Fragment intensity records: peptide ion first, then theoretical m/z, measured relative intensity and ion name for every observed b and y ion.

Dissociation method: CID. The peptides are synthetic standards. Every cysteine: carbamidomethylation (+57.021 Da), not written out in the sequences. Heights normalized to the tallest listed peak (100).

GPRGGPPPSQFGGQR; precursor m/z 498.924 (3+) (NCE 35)
155.081 : 1 b2
156.095 : 1 b3^2
175.119 : 8 y1
209.114 : 3 y4^2
213.116 : 3 b5^2
261.643 : 22 b6^2
282.648 : 5 y5^2
303.178 : 5 y2
310.169 : 23 b7^2
311.183 : 1 b3
358.696 : 10 b8^2
360.199 : 9 y3
368.204 : 11 b4
390.193 : 12 y7^2
402.212 : 16 b9^2
417.220 : 32 y4
425.226 : 13 b5
438.720 : 1 y8^2
466.241 : 48 b10^2
487.246 : 100 y9^2
522.278 : 10 b6
535.773 : 5 y10^2
539.775 : 24 b11^2
564.283 : 23 y11^2
564.289 : 23 y5
568.286 : 6 b12^2
619.331 : 8 b7
660.826 : 66 b14^2
692.347 : 8 y6
716.384 : 1 b8
719.371 : 5 y14^2
779.379 : 5 y7
803.416 : 4 b9
876.432 : 5 y8
973.485 : 1 y9

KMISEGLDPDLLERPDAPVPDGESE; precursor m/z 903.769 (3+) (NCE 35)
364.135 : 1 y3
373.227 : 1 b3
421.157 : 1 y4
437.721 : 1 b8^2
460.259 : 1 b4
486.247 : 1 b9^2
536.183 : 1 y5
543.760 : 1 b10^2
589.301 : 1 b5
600.302 : 1 b11^2
633.236 : 45 y6
646.323 : 1 b6
656.844 : 1 b12^2
721.366 : 1 b13^2
732.305 : 1 y7
759.407 : 1 b7
799.416 : 10 b14^2
812.397 : 1 y15^2
829.357 : 6 y8
847.943 : 1 b15^2
874.434 : 3 b8
905.456 : 1 b16^2
918.437 : 1 y17^2
940.975 : 12 b17^2
989.501 : 1 b18^2
1015.421 : 1 y10
1039.035 : 100 b19^2
1061.003 : 1 y20^2
1086.514 : 1 b10
1087.562 : 1 b20^2
1112.474 : 4 y11
1125.524 : 1 y21^2
1145.075 : 2 b21^2
1173.586 : 1 b22^2
1199.598 : 1 b11
1225.582 : 1 y23^2
1238.107 : 7 b23^2
1268.575 : 1 y12
1281.623 : 1 b24^2
1291.102 : 1 y24^2
1312.682 : 1 b12
1397.618 : 1 y13
1441.724 : 1 b13
1597.825 : 1 b14
1809.905 : 1 b16

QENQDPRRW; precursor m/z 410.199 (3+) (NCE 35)
181.103 : 1 y2^2
205.097 : 1 y1
258.108 : 1 b2
259.153 : 1 y3^2
307.680 : 100 y4^2
361.198 : 1 y2
365.193 : 4 y5^2
372.151 : 1 b3
429.222 : 1 y6^2
486.244 : 3 y7^2
500.210 : 1 b4
512.750 : 1 b8^2
517.299 : 1 y3
550.765 : 1 y8^2
614.352 : 1 y4
615.237 : 14 b5
729.379 : 1 y5
868.391 : 1 b7

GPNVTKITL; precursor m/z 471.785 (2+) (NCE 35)
132.102 : 1 y1
155.081 : 3 b2
233.150 : 37 y2
269.124 : 8 b3
288.192 : 1 y5^2
299.171 : 1 b6^2
337.726 : 1 y6^2
346.234 : 5 y3
355.713 : 1 b7^2
368.193 : 40 b4
394.747 : 4 y7^2
406.237 : 31 b8^2
443.274 : 11 y8^2
474.329 : 1 y4
575.376 : 100 y5
597.336 : 8 b6
674.445 : 20 y6
710.420 : 55 b7
788.488 : 17 y7
811.467 : 43 b8
885.540 : 1 y8

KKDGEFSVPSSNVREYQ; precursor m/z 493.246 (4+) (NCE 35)
147.076 : 5 y1
215.126 : 1 b4^2
257.197 : 1 b2
279.648 : 1 b5^2
298.145 : 1 y4^2
310.140 : 4 y2
330.175 : 1 b9^3
347.680 : 3 y5^2
353.182 : 2 b6^2
359.185 : 2 b10^3
388.196 : 1 b11^3
396.698 : 2 b7^2
404.701 : 7 y6^2
439.182 : 4 y3
446.232 : 19 b8^2
448.217 : 6 y7^2
459.233 : 8 b13^3
511.267 : 6 b14^3
538.275 : 11 b10^2
540.259 : 8 y9^2
554.281 : 16 b15^3
558.288 : 1 b5
581.791 : 9 b11^2
595.283 : 25 y4
608.636 : 100 b16^3
614.627 : 12 y16^3
633.310 : 2 y11^2
638.812 : 49 b12^2
688.346 : 1 b13^2
694.352 : 5 y5
705.357 : 1 b6
766.397 : 1 b14^2
771.365 : 1 y13^2
792.389 : 1 b7
808.395 : 2 y6
830.918 : 2 b15^2
857.389 : 1 y15^2
891.457 : 2 b8
895.427 : 1 y7
982.459 : 1 y8
1162.574 : 1 b11

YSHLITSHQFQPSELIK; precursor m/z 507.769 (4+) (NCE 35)
147.113 : 1 y1
187.144 : 1 y3^2
251.103 : 2 b2
251.126 : 2 b4^2
260.197 : 1 y2
307.668 : 10 b5^2
343.708 : 39 y6^2
356.514 : 4 b9^3
358.192 : 2 b6^2
373.281 : 4 y3
388.162 : 2 b3
405.537 : 4 b10^3
409.556 : 1 y10^3
448.223 : 100 b11^3
470.238 : 6 b8^2
472.249 : 4 y12^3
480.574 : 5 b12^3
481.271 : 1 y8^2
501.246 : 6 b4
502.324 : 11 y4
534.267 : 8 b9^2
545.301 : 1 y9^2
547.638 : 1 y14^3
552.599 : 1 b14^3
589.356 : 12 y5
590.293 : 10 b15^3
593.325 : 6 y15^3
607.801 : 20 b10^2
613.830 : 1 y10^2
614.330 : 3 b5
622.335 : 8 y16^3
627.988 : 2 b16^3
657.346 : 3 y11^2
671.831 : 52 b11^2
686.408 : 75 y6
707.870 : 15 y12^2
715.377 : 1 b6
720.357 : 1 b12^2
763.873 : 1 b13^2
802.409 : 1 b7
814.467 : 2 y7
820.954 : 1 y14^2
828.394 : 2 b14^2
884.936 : 3 b15^2
939.468 : 1 b8
941.478 : 1 b16^2
961.535 : 1 y8
1067.527 : 1 b9
1214.595 : 1 b10
1342.654 : 1 b11

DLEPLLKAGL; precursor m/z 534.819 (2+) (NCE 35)
189.123 : 1 y2
229.118 : 24 b2
251.173 : 1 y5^2
260.160 : 2 y3
307.715 : 1 y6^2
356.242 : 13 y7^2
358.161 : 37 b3
388.255 : 15 y4
405.242 : 1 b7^2
420.763 : 12 y8^2
440.761 : 1 b8^2
455.214 : 1 b4
469.271 : 1 b9^2
477.305 : 1 y9^2
501.340 : 4 y5
568.298 : 2 b5
614.424 : 2 y6
681.382 : 13 b6
711.476 : 100 y7
809.477 : 3 b7
840.519 : 8 y8
880.514 : 2 b8
937.535 : 2 b9
953.603 : 1 y9

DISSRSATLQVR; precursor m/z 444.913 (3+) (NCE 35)
175.119 : 1 y1
229.118 : 16 b2
258.169 : 1 y4^2
274.187 : 1 y2
280.145 : 1 b5^2
308.692 : 3 y5^2
316.150 : 1 b3
323.661 : 1 b6^2
344.211 : 1 y6^2
359.180 : 3 b7^2
387.727 : 1 y7^2
402.246 : 5 y3
403.182 : 1 b4
409.704 : 3 b8^2
466.246 : 3 b9^2
509.294 : 6 y9^2
515.330 : 3 y4
530.275 : 2 b10^2
552.810 : 100 y10^2
559.283 : 1 b5
579.809 : 1 b11^2
609.352 : 1 y11^2
616.378 : 4 y5
646.315 : 1 b6
687.415 : 1 y6
717.353 : 2 b7
774.447 : 1 y7
818.400 : 1 b8
931.484 : 1 b9

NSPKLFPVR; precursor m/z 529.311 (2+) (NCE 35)
175.119 : 4 y1
202.082 : 3 b2
214.119 : 1 b4^2
274.187 : 1 y2
299.135 : 2 b3
316.200 : 1 y5^2
344.195 : 1 b6^2
371.240 : 12 y3
380.247 : 5 y6^2
427.230 : 1 b4
428.774 : 100 y7^2
442.255 : 1 b8^2
472.290 : 16 y8^2
518.309 : 22 y4
540.314 : 4 b5
631.393 : 35 y5
687.382 : 4 b6
759.488 : 6 y6
784.435 : 1 b7
856.540 : 18 y7
883.504 : 4 b8
943.572 : 1 y8

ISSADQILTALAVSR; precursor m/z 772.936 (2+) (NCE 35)
262.151 : 17 y2
288.155 : 1 b3
359.193 : 2 b4
359.216 : 2 y7^2
361.219 : 23 y3
432.257 : 45 y4
472.300 : 1 y9^2
474.219 : 7 b5
536.330 : 1 y10^2
545.341 : 40 y5
593.843 : 1 y11^2
602.278 : 11 b6
616.378 : 38 y6
672.878 : 6 y13^2
715.362 : 30 b7
716.394 : 10 y14^2
717.425 : 68 y7
828.446 : 16 b8
830.509 : 100 y8
929.494 : 6 b9
943.594 : 37 y9
1000.531 : 17 b10
1071.652 : 24 y10
1113.615 : 19 b11
1184.652 : 12 b12
1186.679 : 19 y11
1257.716 : 5 y12
1283.721 : 20 b13
1344.748 : 6 y13
1370.753 : 2 b14
1431.780 : 1 y14

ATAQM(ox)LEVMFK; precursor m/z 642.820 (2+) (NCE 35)
244.129 : 3 b3
294.181 : 29 y2
327.170 : 1 y5^2
372.188 : 8 b4
425.222 : 57 y3
457.230 : 5 y7^2
519.223 : 14 b5
521.259 : 28 y8^2
524.290 : 34 y4
556.778 : 100 y9^2
607.301 : 22 y10^2
632.307 : 10 b6
653.333 : 20 y5
761.350 : 12 b7
766.417 : 32 y6
860.418 : 26 b8
913.452 : 40 y7
991.459 : 23 b9
1041.511 : 17 y8
1112.548 : 19 y9
1138.527 : 17 b10

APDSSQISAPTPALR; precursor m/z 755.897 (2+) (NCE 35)
284.124 : 3 b3
288.203 : 2 y2
359.240 : 1 y3
363.219 : 1 y7^2
371.156 : 4 b4
456.293 : 18 y4
458.188 : 3 b5
463.277 : 1 y9^2
527.306 : 1 y10^2
557.341 : 3 y5
586.247 : 10 b6
614.338 : 1 y12^2
654.393 : 86 y6
699.331 : 29 b7
720.378 : 10 y14^2
725.430 : 36 y7
786.363 : 10 b8
812.462 : 100 y8
857.400 : 23 b9
925.547 : 33 y9
954.453 : 1 b10
1053.605 : 12 y10
1055.500 : 8 b11
1140.637 : 7 y11
1152.553 : 1 b12
1223.590 : 1 b13
1227.669 : 5 y12
1336.674 : 4 b14
1342.696 : 3 y13
1439.749 : 1 y14

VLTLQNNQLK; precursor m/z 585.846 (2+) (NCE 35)
213.160 : 22 b2
260.197 : 9 y2
314.207 : 25 b3
372.704 : 4 y6^2
388.255 : 6 y3
427.292 : 8 b4
429.246 : 4 y7^2
479.769 : 67 y8^2
502.298 : 14 y4
536.311 : 15 y9^2
555.350 : 17 b5
616.341 : 47 y5
669.393 : 5 b6
744.400 : 80 y6
783.436 : 3 b7
857.484 : 38 y7
911.495 : 8 b8
958.532 : 100 y8
1024.579 : 18 b9
1071.616 : 2 y9